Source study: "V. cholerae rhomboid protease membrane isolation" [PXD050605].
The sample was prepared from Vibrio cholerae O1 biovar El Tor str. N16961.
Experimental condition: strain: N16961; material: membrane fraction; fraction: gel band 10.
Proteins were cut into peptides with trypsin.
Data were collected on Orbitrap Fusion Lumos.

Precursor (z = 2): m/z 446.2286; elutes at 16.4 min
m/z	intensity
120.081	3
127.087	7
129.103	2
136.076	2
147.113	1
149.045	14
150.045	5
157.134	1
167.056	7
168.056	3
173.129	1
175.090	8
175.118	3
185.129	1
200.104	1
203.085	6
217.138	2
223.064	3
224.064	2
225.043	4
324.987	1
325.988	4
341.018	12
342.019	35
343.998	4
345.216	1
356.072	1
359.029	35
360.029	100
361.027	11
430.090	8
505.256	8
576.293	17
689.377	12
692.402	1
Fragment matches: 175.090 (a2), 175.118 (y1), 203.085 (b2), 505.256 (y4), 576.293 (y5), 689.377 (y6)
Suggested sequence: AMIAGC(+57.02)LR, 99%
Mods: carbamidomethylation on C6 | Backbone bonds with an ion: 4 of 7 | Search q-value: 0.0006 | Observed mass: 890.443 Da | Order not fixed by the main ion series: A1-M2, G5-L7